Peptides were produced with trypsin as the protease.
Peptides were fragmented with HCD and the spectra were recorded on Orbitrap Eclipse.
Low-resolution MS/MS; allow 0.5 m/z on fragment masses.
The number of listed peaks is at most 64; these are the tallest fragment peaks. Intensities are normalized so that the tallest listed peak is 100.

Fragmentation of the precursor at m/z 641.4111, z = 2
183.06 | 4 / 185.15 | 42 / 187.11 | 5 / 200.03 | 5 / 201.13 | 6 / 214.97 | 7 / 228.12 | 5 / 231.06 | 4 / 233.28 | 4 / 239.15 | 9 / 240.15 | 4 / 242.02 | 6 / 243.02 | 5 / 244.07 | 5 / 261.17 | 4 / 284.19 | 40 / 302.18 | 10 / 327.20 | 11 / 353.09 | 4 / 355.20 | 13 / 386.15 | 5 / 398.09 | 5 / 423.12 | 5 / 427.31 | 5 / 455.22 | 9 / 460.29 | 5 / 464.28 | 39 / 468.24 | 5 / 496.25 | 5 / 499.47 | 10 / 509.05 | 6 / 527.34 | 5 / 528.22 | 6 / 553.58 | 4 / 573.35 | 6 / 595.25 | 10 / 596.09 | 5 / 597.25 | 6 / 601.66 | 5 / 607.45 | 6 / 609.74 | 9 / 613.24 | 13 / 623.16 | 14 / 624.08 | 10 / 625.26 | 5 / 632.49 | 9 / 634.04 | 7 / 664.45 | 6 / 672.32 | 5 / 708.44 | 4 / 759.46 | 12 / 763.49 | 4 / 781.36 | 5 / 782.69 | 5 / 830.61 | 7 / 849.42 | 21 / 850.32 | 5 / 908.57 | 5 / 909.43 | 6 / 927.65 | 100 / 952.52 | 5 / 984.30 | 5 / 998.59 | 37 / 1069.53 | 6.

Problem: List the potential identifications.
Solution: {"ALVAPASVITIVK": 0.99}

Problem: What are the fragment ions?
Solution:
185.15 b(2)+
228.12 y(2)-H2O+
284.19 b(3)+
327.20 a(4)+
355.20 b(4)+
455.22 y(9)-H2O++
460.29 y(4)+
464.28 y(9)++
573.35 y(5)+
632.49 parent-H2O++
759.46 y(7)+
830.61 y(8)+
927.65 y(9)+
998.59 y(10)+

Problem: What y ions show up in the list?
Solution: y4, y5, y7, y8, y9 and y10.

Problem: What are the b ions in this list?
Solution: b2, b3 and b4.

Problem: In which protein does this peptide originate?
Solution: Transcription factor MafF (Maff, O54791), residues 129 to 141.